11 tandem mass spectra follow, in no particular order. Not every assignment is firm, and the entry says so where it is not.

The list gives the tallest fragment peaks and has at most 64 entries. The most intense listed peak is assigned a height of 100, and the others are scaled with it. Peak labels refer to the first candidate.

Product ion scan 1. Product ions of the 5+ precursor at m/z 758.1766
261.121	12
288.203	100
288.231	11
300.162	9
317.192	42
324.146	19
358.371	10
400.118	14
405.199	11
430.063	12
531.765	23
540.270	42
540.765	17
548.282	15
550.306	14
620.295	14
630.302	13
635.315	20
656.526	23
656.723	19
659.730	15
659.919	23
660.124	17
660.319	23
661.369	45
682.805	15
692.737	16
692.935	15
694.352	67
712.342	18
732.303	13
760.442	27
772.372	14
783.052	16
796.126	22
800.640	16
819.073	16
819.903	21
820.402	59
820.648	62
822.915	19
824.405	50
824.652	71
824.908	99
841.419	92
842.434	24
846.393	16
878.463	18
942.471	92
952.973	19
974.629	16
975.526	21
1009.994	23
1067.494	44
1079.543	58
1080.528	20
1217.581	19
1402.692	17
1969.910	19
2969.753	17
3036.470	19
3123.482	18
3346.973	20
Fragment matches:
288.20: y(2)
540.27: y(8)²⁺
635.32: y(14)³⁺
694.35: y(5)
824.41: y(6)-NH3
841.42: y(6)
942.47: y(7)
1009.99: y(15)²⁺
1067.49: y(16)²⁺
1079.54: y(8)
1402.69: y(10)
Peptide matches:
  TLKYPIEHGIVTNWDDMEKIWHHTFYNELR via the M+1 peak, probability 0.50
  TLKYPIEHGIVTN(deam)WDDMEKIWHHTFYNELR, probability 0.40
Deamidation and a 13C precursor both add about 1 Da.

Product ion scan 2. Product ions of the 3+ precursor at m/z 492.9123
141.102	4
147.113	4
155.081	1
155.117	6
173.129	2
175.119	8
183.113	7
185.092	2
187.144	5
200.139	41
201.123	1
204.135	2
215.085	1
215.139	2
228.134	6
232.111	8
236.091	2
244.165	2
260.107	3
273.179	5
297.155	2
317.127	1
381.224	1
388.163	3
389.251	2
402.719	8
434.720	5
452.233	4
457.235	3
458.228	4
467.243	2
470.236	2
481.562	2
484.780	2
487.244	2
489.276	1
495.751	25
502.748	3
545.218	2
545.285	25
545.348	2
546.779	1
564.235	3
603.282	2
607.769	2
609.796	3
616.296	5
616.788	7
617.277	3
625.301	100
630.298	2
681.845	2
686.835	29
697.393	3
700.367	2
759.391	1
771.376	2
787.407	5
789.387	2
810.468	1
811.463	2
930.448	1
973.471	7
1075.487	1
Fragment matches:
175.12: y(1)
187.14: int LT-CO
200.14: a(2)
215.14: int LT
228.13: b(2)
232.11: int C(cam)V-CO
260.11: int C(cam)V
273.18: y(4)²⁺
317.13: int C(cam)VG
388.16: b(3)
389.25: y(3)
402.72: y(7)²⁺
467.24: y(8)²⁺
495.75: y(9)²⁺
545.29: y(10)²⁺
545.35: y(4)
616.30: y(11)-H2O²⁺
616.79: y(11)-NH3²⁺
625.30: y(11)²⁺
681.85: y(12)²⁺
700.37: y(6)-NH3
787.41: y(7)-NH3
973.47: y(9)-NH3
Peptide matches:
  NIC(cam)VGESGDRLTR, probability 0.99
Chemical formula: C58H101N21O22S
Bond coverage: 9 of 12
Protein: Large ribosomal subunit protein uL5 (RPL11, P62913)

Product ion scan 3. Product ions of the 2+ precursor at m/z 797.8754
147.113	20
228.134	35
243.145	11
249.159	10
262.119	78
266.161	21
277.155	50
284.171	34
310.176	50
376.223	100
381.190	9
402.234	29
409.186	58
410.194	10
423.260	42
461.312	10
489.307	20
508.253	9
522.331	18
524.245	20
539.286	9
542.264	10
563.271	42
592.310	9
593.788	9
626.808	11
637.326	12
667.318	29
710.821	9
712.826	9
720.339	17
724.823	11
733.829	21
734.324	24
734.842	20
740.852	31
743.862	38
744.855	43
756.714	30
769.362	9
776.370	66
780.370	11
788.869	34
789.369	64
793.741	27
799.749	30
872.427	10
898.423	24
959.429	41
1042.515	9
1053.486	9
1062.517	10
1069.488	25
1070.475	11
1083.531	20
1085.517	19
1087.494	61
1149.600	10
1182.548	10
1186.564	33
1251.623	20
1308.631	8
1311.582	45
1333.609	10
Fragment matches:
147.11: y(1)
228.13: int VQ
262.12: b(2)
266.16: y(2)-H2O
284.17: y(2)
381.19: a(3)
409.19: b(3)
508.25: b(4)
524.25: y(4)-H2O
542.26: y(4)
593.79: y(9)²⁺
667.32: y(10)²⁺
720.34: b(6)-NH3
724.82: b(11)²⁺
740.85: y(11)²⁺
788.87: prec-H2O²⁺
789.37: prec-NH3²⁺
959.43: y(7)
1053.49: b(8)
1069.49: y(8)-H2O
1070.48: y(8)-NH3
1087.49: y(8)
1182.55: b(9)
1186.56: y(9)
1311.58: b(10)
1333.61: y(10)
Peptide matches:
  (carb)-AFFVQTC(cam)REEHK, probability 0.99
Chemical formula: C69H103N21O21S
Bond coverage: 9 of 11

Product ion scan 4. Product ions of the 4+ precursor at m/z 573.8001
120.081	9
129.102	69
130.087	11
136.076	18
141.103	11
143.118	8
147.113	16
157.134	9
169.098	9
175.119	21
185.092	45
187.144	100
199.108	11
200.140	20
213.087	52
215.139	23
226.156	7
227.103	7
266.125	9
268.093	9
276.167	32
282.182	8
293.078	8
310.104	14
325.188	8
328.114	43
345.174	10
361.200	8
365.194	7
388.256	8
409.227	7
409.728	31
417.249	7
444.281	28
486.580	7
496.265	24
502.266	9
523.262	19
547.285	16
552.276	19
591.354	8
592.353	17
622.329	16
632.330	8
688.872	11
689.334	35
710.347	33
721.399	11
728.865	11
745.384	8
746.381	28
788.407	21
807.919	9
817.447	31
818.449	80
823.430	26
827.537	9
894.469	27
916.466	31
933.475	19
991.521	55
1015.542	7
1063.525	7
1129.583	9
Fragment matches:
120.08: F immonium
175.12: y(1)
187.14: a(2)
215.14: b(2)
325.19: int QVP
345.17: y(5)²⁺
365.19: int VHQ
409.73: b(8)-H2O²⁺
552.28: y(4)
688.87: b(13)²⁺
689.33: y(5)
728.87: y(12)²⁺
788.41: y(6)
818.45: b(8)-H2O
916.47: y(7)
1015.54: y(8)
1129.58: y(9)
Peptide matches:
  TLTGVHQVPTENVQVHFTER, probability 0.90
Chemical formula: C100H158N30O32
Bond coverage: 9 of 19
Protein: Calcyclin-binding protein (CACYBP, Q9HB71)

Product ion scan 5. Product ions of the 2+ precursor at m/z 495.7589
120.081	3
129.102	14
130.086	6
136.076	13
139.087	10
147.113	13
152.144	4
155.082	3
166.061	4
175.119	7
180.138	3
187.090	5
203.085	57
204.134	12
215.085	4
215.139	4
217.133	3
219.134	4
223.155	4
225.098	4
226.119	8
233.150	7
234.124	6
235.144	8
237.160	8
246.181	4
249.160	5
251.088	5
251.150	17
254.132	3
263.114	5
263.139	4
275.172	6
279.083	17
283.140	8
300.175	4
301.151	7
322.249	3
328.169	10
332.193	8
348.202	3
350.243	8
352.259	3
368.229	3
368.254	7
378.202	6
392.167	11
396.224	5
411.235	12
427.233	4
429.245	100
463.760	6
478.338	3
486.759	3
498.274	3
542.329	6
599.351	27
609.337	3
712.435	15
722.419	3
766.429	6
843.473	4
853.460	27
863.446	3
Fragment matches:
129.10: y(1)-H2O
130.09: y(1)-NH3
147.11: y(1)
155.08: int PG
204.13: y(2)
215.09: b(2)-CH4SO
226.12: int PGA
251.09: a(2)
275.17: y(3)
279.08: b(2)
283.14: int PGAG
328.17: b(3)-CH4SO
332.19: y(4)
392.17: b(3)
429.25: y(5)
463.76: prec-CH4SO²⁺
486.76: prec-H2O²⁺
498.27: b(5)-CH4SO
542.33: y(6)
599.35: y(7)
712.44: y(8)
843.47: y(9)
Peptide matches:
  M(ox)MIGLPGAGK, probability 0.90
  MM(ox)IGLPGAGK, probability 0.10
The doubt is over which residue is modified.
Chemical formula: C42H75N11O12S2
Bond coverage: 9 of 9
Protein: Heterogeneous nuclear ribonucleoprotein U (HNRNPU, Q00839)

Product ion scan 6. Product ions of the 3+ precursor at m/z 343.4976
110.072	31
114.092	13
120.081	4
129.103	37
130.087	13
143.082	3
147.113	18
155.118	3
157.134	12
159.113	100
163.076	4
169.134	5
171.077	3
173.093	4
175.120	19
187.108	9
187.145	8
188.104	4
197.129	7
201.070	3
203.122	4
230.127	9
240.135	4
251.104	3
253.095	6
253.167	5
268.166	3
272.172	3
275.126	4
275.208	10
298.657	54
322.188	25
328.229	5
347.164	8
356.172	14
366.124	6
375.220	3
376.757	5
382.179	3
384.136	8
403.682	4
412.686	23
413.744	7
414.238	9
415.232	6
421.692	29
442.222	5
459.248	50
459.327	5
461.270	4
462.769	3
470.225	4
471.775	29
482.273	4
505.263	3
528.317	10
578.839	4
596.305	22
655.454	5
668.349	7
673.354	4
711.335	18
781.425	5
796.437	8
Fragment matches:
110.07: H immonium
120.08: F immonium
159.11: a(2)
175.12: y(1)
187.11: b(2)
230.13: y(3)²⁺
253.10: int DH
275.13: int HH
298.66: y(4)²⁺
322.19: y(2)
347.16: y(5)-H2O²⁺
356.17: y(5)²⁺
384.14: int MDH
412.69: y(6)-H2O²⁺
421.69: y(6)²⁺
442.22: y(3)-NH3
459.25: y(3)
596.31: y(4)
711.34: y(5)
Peptide matches:
  SVMDHHFR, probability 0.99
Chemical formula: C44H65N15O12S
Bond coverage: 6 of 7
Protein: SERPINE1 mRNA-binding protein 1 (SERBP1, Q8NC51)

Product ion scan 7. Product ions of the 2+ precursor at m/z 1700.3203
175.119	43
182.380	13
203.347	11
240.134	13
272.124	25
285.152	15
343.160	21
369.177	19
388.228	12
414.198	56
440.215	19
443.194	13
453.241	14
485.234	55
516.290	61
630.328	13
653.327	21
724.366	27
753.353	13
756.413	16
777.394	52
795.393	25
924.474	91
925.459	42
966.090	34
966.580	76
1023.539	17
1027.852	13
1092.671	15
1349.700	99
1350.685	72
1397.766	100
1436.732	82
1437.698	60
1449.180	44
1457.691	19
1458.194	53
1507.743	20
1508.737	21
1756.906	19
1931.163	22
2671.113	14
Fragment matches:
175.12: y(1)
240.13: int AAP
272.12: b(3)
343.16: b(4)
388.23: y(3)
414.20: b(5)
485.23: b(6)
516.29: y(5)
630.33: y(6)
653.33: b(8)
724.37: b(9)
777.39: y(7)
795.39: b(10)
924.47: y(8)
1023.54: y(9)
1349.70: y(12)
1436.73: y(13)
1449.18: y(28)-NH3²⁺
1457.69: y(28)²⁺
1458.19: y(28)²⁺ iso1
1507.74: y(14)
1508.74: y(14) iso1
Peptide matches:
  AEAAAAPAAASGPNQMSFTFASPTQVFFNGANVR via the M+1 peak, probability 0.80
  AEAAAAPAAASGPN(deam)QMSFTFASPTQVFFNGANVR, probability 0.05
Deamidation and a 13C precursor both add about 1 Da.
Protein: ATP synthase F(1) complex subunit delta, mitochondrial (ATP5F1D, P30049)

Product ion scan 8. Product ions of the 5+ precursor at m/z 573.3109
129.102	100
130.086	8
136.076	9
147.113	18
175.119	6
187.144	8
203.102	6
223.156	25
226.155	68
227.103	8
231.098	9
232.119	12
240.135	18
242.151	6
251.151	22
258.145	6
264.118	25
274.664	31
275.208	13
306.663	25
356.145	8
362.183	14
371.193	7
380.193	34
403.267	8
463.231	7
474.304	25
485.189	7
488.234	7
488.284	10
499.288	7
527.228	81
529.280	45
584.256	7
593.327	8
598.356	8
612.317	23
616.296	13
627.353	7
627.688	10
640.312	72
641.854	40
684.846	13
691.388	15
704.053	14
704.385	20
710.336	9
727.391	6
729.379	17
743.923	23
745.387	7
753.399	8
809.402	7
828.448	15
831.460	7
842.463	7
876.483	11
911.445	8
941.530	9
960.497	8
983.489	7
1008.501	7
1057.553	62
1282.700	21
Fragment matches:
129.10: y(1)-H2O
130.09: y(1)-NH3
147.11: y(1)
203.10: int TE-CO
223.16: a(2)
226.16: int PK
227.10: int PE
231.10: int TE
240.14: int EK-H2O
242.15: int QI
251.15: b(2)
258.15: int EK
264.12: b(4)²⁺
275.21: y(2)
356.15: int PEE
362.18: b(3)-H2O
371.19: int EQI
380.19: b(3)
403.27: y(3)
463.23: b(4)-CH4SO
474.30: y(4)
485.19: int PEEE
488.23: int TEKE
499.29: int KEQI
527.23: b(4)
529.28: y(9)²⁺
584.26: int PEEEV
593.33: y(10)²⁺
612.32: a(5)
627.35: y(16)³⁺
627.69: y(16)³⁺ iso1
640.31: b(5)
641.85: y(11)²⁺
684.85: b(11)²⁺
691.39: y(12)²⁺
704.05: y(18)³⁺
704.39: y(18)³⁺ iso1
710.34: int PKPEEE
753.40: b(6)
828.45: y(21)³⁺
831.46: y(7)
876.48: y(15)²⁺
960.50: y(8)
983.49: b(8)
1057.55: y(9)
1282.70: y(11)
Peptide matches:
  HIEM(ox)ILTEKEQIVPKPEEEVAQKK, probability 0.99
Chemical formula: C126H212N32O41S
Bond coverage: 18 of 23
Protein: Large ribosomal subunit protein uL22 (RPL17, P18621)

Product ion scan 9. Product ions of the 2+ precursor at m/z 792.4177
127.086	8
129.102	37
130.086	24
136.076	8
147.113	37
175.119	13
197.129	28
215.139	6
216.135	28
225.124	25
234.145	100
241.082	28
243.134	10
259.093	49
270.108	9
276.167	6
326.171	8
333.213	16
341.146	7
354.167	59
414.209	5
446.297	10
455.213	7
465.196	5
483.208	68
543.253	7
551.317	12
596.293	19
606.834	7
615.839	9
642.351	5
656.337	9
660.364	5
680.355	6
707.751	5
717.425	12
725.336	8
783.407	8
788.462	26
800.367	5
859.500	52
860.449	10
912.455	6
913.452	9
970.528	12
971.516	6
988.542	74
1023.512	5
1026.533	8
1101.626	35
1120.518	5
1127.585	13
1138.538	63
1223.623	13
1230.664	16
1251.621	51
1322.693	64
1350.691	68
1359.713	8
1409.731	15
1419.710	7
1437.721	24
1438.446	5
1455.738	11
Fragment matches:
129.10: y(1)-H2O
130.09: y(1)-NH3
147.11: y(1)
197.13: a(2)
215.14: int LE-CO
216.14: y(2)-H2O
225.12: b(2)
234.15: y(2)
241.08: int EE-H2O
243.13: int LE
259.09: int EE
326.17: a(3)
333.21: y(3)
354.17: b(3)
414.21: int AARD
446.30: y(4)
455.21: a(4)
465.20: b(4)-H2O
483.21: b(4)
551.32: y(10)²⁺
596.29: b(5)
606.83: y(11)-H2O²⁺
615.84: y(11)²⁺
680.36: y(12)²⁺
717.43: y(6)
725.34: b(6)
783.41: prec-H2O²⁺
788.46: y(7)
859.50: y(8)
970.53: y(9)-H2O
971.52: y(9)-NH3
988.54: y(9)
1023.51: b(9)
1101.63: y(10)
1120.52: b(10)-H2O
1138.54: b(10)
1223.62: a(11)
1230.66: y(11)
1251.62: b(11)
1322.69: a(12)
1350.69: b(12)
1359.71: y(12)
1409.73: a(13)
1419.71: b(13)-H2O
1437.72: b(13)
Peptide matches:
  (pyro)-QLEELEAARDLVSK, probability 0.99
Chemical formula: C68H114N18O25
Bond coverage: 12 of 13
Protein: Galactokinase (GALK1, P51570)

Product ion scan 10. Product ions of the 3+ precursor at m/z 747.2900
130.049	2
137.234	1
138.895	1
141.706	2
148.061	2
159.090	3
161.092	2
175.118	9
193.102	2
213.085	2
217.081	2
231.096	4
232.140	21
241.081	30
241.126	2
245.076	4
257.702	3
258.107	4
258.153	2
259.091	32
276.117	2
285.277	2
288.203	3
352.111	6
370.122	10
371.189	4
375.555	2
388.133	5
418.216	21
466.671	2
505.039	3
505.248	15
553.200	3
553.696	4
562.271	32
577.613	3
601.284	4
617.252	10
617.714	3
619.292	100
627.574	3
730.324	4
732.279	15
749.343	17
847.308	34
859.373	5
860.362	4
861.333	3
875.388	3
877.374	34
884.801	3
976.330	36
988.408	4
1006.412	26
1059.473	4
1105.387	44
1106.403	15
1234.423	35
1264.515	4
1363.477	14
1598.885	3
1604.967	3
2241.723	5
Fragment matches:
159.09: W immonium
175.12: y(1)
217.08: int DE-CO
231.10: int EE-CO
232.14: y(2)
241.08: int EE-H2O
241.13: b(2)-NH3
245.08: int DE
258.15: b(2)
259.09: int EE
370.12: int EEE-H2O
388.13: int EEE
418.22: y(3)
505.25: y(4)
553.20: b(9)²⁺
553.70: b(9)²⁺ iso1
562.27: y(5)
601.28: y(6)-H2O
617.25: b(5)
617.71: b(10)²⁺
619.29: y(6)
730.32: y(7)-H2O
732.28: b(6)
847.31: b(7)
859.37: y(8)-H2O
860.36: y(8)-NH3
877.37: y(8)
976.33: b(8)
988.41: y(9)-H2O
1006.41: y(9)
1105.39: b(9)
1234.42: b(10)
1264.52: y(11)
1363.48: b(11)
Peptide matches:
  TRDEDDDEEEEEEGGSWGR, probability 0.98
Chemical formula: C87H126N26O44
Bond coverage: 14 of 18
Protein: HCLS1-associated protein X-1 (HAX1, O00165)

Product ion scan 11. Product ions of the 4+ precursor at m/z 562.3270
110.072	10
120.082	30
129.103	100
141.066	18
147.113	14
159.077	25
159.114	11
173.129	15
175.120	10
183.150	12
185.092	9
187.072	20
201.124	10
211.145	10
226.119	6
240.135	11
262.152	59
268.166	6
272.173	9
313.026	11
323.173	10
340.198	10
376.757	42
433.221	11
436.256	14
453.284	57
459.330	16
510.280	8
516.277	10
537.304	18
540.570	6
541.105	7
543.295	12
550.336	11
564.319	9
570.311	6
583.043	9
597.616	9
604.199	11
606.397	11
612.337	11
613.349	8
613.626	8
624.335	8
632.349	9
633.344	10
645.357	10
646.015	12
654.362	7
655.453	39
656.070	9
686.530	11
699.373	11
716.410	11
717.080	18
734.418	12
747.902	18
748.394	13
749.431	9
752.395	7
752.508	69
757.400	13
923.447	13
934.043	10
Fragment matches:
129.10: y(1)-H2O
147.11: y(1)
268.17: int PVA
323.17: int QPP
376.76: y(7)²⁺
459.33: y(4)
537.30: b(6)
606.40: int PPVALK
624.34: b(12)-H2O²⁺
633.34: b(12)²⁺
655.45: y(6)
717.08: y(20)³⁺
747.90: b(14)²⁺
749.43: prec³⁺
752.51: y(7)
Peptide matches:
  PPSVGVVDKKEETQPPVALKK, probability 0.90
Chemical formula: C101H172N26O31
Bond coverage: 7 of 20
Protein: SERPINE1 mRNA-binding protein 1 (SERBP1, Q8NC51)

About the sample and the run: Sample origin: Homo sapiens. The peptide ions were fragmented by HCD.